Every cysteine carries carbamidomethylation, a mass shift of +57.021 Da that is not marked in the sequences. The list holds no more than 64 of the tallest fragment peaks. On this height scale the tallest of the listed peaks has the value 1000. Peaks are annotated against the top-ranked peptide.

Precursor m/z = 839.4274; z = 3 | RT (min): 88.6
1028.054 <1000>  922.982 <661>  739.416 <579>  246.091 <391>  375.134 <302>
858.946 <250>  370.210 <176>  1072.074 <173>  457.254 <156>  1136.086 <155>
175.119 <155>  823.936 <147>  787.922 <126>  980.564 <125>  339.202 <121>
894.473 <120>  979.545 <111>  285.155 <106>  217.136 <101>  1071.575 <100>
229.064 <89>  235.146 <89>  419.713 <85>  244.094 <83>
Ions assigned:
y1 +R 175.119
y15(2+) 787.922
y17(2+) +AA 858.946
y18(2+) +A 894.473
y19(2+) +G 922.982
y20(2+) +L 979.545
y21(2+) +P 1028.054
y22(2+) +S 1071.575
y23(2+) +E 1136.086
b2 +MN 246.091
b3 +E 375.134
y8-18(2+) 457.254
b2-17 229.064
int(NE) 244.094
int(PLGA) 339.202
y22(2+) 13C 1072.074
Best candidate: MNESPLGAAALAGTGFPIDREATAR
How sure: 90%
Elemental formula: C107H174N32O36S
Calculated monoisotopic mass: 2515.2489 Da
Matched intensity: 74%
Bonds covered: 9 of 24
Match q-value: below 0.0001
Precursor neutral mass: 2515.260 Da
Residues the ladder does not order: M1-N2, L11-A24

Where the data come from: The sample analysed here came from Paracoccus denitrificans PD1222. The sample: strain: PD1222; material: cells; time: mid-exponential phase; extract: SDS lysate, tryptic peptides (SP3). For digestion, trypsin was used. For these measurements the instrument was Q Exactive.